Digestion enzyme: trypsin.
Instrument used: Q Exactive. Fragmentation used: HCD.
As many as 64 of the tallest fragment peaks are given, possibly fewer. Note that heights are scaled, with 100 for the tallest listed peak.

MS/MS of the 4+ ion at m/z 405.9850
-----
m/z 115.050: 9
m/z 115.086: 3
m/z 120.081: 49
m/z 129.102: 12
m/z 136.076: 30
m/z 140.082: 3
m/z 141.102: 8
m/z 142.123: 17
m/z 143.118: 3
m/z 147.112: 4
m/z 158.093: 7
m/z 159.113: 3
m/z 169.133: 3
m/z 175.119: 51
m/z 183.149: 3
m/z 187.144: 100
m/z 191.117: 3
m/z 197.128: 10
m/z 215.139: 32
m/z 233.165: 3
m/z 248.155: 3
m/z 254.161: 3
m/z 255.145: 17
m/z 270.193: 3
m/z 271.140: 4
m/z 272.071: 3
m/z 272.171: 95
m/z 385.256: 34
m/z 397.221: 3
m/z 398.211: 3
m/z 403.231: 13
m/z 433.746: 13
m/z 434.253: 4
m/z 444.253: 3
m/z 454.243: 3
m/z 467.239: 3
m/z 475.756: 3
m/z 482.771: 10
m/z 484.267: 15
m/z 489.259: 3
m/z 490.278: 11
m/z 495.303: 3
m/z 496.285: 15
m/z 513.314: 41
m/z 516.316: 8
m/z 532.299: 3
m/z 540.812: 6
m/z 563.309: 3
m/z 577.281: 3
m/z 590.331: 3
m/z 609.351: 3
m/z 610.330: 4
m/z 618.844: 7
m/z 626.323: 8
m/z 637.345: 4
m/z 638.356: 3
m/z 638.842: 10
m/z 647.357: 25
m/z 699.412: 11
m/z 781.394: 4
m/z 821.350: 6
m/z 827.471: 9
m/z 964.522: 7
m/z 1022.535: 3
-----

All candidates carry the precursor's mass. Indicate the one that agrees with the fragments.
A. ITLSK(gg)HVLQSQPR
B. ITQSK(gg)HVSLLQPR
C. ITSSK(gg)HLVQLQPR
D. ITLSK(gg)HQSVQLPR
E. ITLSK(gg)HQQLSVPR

Choose D, ITLSK(gg)HQSVQLPR.

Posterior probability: 0.99
Interpreted peaks: 158.093 = y1-NH3 | 175.119 = y1 | 187.144 = a2 | 197.128 = b2-H2O | 215.139 = b2 | 254.161 = y2-H2O | 255.145 = y2-NH3 | 272.171 = y2 | 385.256 = y3 | 467.239 = internal-SK(gg)H | 482.771 = y8²⁺ | 495.303 = y4-H2O | 496.285 = y4-NH3 | 513.314 = y4 | 610.330 = b10-NH3²⁺ | 618.844 = b10²⁺ | 638.356 = y10-H2O²⁺ | 638.842 = y10-NH3²⁺ | 647.357 = y10²⁺ | 699.412 = y6 | 827.471 = y7 | 964.522 = y8